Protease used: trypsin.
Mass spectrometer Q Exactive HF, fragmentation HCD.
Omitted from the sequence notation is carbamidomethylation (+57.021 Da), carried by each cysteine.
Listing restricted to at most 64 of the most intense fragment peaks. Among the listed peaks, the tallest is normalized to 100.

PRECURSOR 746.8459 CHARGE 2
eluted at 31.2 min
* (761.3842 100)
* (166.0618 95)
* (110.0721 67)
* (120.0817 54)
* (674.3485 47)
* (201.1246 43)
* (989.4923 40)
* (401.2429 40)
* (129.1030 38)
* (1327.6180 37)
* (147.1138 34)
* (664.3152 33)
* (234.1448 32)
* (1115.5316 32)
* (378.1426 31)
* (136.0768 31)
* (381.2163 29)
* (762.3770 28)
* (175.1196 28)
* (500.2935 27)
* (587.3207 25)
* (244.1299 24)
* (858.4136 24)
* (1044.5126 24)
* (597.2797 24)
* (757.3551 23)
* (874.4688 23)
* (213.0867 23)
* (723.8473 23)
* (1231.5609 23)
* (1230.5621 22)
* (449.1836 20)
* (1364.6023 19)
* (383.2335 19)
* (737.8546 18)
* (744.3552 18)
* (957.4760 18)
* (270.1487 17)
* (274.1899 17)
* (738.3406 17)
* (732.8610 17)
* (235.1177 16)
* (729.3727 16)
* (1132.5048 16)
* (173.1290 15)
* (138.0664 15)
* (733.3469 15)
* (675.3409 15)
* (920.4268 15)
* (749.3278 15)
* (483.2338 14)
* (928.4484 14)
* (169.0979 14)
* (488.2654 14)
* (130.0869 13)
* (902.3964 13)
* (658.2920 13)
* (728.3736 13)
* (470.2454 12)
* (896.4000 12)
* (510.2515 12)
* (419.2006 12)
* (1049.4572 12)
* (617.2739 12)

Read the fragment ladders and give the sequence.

The precursor ion at m/z 746.8459 carries charge 2+, so its neutral mass is 1491.677 Da.

y-ion ladder, read starting at the C-terminus, from H2O plus a proton (19.018):
y1 147.1138: +128.0960 = K
y2 234.1448: +87.0310 = S
y3 381.2163: +147.0715 = F
y4 510.2515: +129.0352 = E
y5 597.2797: +87.0282 = S
y6 744.3552: +147.0755 = F
y7 858.4136: +114.0584 = N
y8 957.4760: +99.0624 = V
y9 1044.5126: +87.0366 = S
y10 1115.5316: +71.0190 = A
y11 1230.5621: +115.0305 = D
y12 1327.6180: +97.0559 = P
Difference between MH+ and the last y ion: 165.07 = H with the terminal +27.99

b series | from N-terminus | start H+ (1.007):
b1 166.0618: +165.0545 = H with the terminal +27.99
b3 378.1426: +212.0808 = possibly D + P
b4 449.1836: +71.0410 = A
b? 749.3278: +300.1442 = residues left unassigned
b? 896.4000: +147.0722 = F

For the matched peptide, [Formyl]-HPDASVNFSEFSK, the calculated mass is 1491.663 Da.

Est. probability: 0.90
Assignments:
147.1138 y1
234.1448 y2
381.2163 y3
510.2515 y4
597.2797 y5
744.3552 y6
858.4136 y7
957.4760 y8
1044.5126 y9
1115.5316 y10
1230.5621 y11
1327.6180 y12
664.3152 y12++
166.0618 b1
378.1426 b3
449.1836 b4
749.3278 b7
896.4000 b8
129.1030 y1-H2O
130.0869 y1-NH3
617.2739 b6-H2O
138.0664 a1
235.1177 a2
213.0867 PD internal
110.0721 immonium H
120.0817 immonium F
1231.5609 y11 isotope